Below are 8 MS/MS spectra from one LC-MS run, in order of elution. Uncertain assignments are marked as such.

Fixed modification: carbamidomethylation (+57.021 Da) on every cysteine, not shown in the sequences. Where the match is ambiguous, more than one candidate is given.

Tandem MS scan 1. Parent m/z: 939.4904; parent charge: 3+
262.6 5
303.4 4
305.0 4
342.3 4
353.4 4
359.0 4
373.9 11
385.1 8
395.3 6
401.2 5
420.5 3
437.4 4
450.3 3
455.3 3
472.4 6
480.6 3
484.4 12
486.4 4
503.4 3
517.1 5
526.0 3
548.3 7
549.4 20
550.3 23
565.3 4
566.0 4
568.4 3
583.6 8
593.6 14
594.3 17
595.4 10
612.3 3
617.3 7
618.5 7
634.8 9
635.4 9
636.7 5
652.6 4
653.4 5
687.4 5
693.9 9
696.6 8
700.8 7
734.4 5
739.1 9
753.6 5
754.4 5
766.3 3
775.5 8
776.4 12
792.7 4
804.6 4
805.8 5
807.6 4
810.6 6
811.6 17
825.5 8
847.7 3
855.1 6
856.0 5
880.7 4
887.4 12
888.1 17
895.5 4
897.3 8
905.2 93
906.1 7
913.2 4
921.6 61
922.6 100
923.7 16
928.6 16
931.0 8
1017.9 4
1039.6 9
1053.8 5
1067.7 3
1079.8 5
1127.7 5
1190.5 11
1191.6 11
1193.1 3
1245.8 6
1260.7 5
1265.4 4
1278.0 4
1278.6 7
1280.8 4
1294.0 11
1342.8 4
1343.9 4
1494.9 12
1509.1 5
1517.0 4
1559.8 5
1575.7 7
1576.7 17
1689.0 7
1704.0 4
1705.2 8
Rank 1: not identified
Measured neutral mass: 2815.449 Da

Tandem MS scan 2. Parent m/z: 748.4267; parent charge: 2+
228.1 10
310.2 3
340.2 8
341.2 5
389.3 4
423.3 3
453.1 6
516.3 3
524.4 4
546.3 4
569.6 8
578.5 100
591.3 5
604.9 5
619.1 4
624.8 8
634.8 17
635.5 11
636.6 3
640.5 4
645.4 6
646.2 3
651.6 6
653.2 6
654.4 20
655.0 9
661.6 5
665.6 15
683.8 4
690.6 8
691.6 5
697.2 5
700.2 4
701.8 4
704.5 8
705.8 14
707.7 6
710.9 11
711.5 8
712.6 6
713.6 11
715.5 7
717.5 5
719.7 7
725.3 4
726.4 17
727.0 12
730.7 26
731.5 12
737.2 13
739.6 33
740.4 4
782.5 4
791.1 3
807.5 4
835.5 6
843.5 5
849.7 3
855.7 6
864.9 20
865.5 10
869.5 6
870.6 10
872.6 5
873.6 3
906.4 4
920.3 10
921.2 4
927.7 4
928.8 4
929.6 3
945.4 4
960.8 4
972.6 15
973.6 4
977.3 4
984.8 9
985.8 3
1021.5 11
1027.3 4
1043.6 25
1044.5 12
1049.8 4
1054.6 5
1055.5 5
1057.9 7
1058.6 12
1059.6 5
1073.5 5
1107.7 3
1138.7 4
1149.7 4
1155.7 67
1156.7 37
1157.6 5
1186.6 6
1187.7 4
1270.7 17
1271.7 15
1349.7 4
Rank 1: unidentified
Measured neutral mass: 1494.839 Da

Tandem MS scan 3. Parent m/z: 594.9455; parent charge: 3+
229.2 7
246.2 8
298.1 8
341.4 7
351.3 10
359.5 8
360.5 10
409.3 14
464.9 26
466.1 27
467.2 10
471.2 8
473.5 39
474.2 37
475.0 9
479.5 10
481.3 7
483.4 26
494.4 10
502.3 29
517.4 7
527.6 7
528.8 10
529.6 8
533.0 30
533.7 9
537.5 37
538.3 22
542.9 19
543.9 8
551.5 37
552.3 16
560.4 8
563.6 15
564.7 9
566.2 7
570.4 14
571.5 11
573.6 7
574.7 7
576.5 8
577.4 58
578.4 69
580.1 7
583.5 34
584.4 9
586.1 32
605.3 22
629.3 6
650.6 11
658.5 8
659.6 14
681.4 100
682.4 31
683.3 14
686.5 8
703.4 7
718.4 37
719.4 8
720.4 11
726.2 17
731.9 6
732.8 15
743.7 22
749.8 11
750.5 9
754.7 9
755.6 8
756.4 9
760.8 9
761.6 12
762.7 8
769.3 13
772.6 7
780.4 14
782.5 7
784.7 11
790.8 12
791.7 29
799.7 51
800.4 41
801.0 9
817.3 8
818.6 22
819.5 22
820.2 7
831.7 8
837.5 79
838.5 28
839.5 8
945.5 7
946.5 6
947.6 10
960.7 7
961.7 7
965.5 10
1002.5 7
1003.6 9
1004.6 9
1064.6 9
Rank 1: not identified
Measured neutral mass: 1781.815 Da

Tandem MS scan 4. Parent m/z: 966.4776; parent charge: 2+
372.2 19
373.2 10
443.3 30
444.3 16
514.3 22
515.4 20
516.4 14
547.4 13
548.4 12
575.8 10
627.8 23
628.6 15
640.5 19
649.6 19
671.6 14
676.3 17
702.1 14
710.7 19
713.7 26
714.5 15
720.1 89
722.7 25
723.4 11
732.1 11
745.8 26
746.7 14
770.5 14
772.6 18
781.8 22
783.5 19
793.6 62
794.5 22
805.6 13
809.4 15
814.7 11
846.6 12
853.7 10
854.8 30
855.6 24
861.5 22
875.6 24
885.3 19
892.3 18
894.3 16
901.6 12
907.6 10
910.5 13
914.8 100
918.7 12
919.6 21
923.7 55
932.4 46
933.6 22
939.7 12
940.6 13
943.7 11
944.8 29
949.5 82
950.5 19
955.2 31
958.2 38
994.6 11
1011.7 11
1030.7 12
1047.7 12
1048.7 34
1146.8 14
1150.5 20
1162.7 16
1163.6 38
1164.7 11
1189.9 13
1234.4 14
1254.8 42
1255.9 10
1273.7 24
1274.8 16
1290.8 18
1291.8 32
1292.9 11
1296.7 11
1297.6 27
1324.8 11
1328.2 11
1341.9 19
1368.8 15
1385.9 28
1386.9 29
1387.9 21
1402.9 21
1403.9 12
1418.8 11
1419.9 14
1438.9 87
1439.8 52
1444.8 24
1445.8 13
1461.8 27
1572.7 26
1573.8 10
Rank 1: [Gln->pyro-Glu]-QLFAAQQDENKEWLTK (favoured)
Measured neutral mass: 1930.941 Da
Ion assignments: 547.4: y4, 676.3: y5, 918.7: y7, 1162.7: y9, 1290.8: y10, 1418.8: y11, 372.2: b3, 443.3: b4, 514.3: b5, 770.5: b7, 885.3: b8

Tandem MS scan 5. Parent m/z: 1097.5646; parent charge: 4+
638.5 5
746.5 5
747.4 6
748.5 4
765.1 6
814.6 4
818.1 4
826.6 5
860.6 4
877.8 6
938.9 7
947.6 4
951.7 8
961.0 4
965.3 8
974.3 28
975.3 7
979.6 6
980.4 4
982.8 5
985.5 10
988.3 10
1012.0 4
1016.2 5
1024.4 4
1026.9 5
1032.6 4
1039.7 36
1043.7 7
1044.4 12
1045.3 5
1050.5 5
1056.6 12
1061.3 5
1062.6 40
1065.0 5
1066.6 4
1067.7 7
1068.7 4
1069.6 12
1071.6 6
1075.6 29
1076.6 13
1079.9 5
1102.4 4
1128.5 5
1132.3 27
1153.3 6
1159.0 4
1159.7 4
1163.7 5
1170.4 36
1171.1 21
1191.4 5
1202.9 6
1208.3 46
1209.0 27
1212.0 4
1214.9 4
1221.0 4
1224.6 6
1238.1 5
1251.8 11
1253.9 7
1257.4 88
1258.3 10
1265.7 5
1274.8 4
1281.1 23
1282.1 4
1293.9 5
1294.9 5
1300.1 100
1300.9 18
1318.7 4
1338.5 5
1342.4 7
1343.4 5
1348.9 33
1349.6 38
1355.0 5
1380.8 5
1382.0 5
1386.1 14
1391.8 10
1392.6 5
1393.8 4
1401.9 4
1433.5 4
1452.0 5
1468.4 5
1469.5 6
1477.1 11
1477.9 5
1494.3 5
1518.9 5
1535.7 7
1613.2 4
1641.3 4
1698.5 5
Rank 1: unknown
Measured neutral mass: 4386.229 Da

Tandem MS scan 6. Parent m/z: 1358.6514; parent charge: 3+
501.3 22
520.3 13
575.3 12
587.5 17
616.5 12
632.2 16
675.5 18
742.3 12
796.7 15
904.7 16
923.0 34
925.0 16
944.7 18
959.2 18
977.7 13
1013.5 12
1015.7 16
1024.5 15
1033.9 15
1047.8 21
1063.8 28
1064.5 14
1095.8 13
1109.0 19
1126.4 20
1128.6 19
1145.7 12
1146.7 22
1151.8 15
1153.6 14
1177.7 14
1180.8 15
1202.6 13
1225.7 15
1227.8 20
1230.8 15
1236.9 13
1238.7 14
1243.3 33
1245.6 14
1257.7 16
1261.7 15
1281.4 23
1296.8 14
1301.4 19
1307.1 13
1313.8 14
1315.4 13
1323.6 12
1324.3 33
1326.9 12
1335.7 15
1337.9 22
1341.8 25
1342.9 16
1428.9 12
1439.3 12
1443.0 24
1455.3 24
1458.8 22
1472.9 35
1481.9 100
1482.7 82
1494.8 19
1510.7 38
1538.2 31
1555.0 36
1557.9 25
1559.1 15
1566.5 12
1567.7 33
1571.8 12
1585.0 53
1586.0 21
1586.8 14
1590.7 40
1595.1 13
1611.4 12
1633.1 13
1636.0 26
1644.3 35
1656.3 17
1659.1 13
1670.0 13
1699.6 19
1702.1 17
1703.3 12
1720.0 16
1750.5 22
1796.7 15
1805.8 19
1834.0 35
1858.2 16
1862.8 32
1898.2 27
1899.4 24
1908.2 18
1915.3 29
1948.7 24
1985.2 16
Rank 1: no reliable match
Measured neutral mass: 4072.932 Da

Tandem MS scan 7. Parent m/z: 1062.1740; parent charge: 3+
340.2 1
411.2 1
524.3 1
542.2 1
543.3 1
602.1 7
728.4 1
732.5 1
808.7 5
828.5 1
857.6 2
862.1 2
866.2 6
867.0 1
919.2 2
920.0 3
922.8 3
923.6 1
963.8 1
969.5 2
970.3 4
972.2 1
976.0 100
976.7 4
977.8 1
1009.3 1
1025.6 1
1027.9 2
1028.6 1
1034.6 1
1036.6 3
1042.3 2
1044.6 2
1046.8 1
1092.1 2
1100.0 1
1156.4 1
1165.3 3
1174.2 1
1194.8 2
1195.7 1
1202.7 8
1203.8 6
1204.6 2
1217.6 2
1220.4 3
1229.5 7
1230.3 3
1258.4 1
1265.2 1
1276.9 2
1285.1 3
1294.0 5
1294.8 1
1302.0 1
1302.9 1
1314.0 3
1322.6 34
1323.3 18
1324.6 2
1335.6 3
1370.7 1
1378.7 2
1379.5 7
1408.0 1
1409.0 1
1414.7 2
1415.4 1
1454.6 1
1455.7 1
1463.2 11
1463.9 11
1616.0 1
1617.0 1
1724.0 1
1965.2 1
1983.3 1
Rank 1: no peptide assigned
Measured neutral mass: 3183.500 Da

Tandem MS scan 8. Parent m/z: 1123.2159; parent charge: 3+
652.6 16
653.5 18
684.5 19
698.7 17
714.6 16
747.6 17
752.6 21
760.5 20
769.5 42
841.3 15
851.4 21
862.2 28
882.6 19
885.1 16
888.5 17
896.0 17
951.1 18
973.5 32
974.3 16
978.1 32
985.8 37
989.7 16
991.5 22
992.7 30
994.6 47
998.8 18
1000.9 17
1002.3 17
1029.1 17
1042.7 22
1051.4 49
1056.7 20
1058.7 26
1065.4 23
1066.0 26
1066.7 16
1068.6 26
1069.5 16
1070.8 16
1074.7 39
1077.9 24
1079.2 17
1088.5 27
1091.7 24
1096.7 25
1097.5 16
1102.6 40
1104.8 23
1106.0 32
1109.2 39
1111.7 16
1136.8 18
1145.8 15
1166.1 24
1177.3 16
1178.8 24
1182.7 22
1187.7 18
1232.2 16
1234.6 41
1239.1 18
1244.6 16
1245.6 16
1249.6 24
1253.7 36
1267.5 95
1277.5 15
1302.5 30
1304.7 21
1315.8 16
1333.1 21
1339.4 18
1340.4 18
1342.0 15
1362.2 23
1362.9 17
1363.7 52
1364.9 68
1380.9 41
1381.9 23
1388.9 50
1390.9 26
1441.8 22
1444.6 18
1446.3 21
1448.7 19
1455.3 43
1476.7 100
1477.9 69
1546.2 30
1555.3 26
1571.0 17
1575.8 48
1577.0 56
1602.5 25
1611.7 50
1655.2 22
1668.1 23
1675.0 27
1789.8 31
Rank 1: INNPTHQLFQFSASDTSVIFEETDGETVLK (probable)
Share of listed intensity explained: 16%; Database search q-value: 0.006; From protein: Signal transduction protein TRAP (traP, Q7A2Q4); Measured neutral mass: 3366.626 Da
Ion assignments: 991.5: y9, 1267.5: y11, 1380.9: y12, 1571.0: y28^2, 1065.4: b9, 714.6: b12^2, 994.6: b18^2, 1051.4: b19^2, 1253.7: b22^2, 1611.7: b29^2, 1249.6: y11-H2O, 1381.9: y12 isotope

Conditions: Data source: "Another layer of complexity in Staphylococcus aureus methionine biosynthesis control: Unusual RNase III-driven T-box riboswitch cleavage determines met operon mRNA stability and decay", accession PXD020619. The sample analysed here came from Staphylococcus aureus subsp. aureus str. Newman. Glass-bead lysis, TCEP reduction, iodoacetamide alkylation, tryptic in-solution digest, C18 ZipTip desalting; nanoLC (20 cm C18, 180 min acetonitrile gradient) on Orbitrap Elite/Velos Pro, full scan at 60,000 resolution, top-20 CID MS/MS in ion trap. Recorded for this sample: strain: Newman; material: cells; medium: chemically defined medium without methionine; treatment: methionine addition after methionine deprivation; dose: 10 mM methionine; time: 240 min after methionine addition; method: Orbitrap Elite, label-free. Digestion was done with trypsin. Spectra were acquired by CID fragmentation. Fragment tolerance: 0.5 m/z.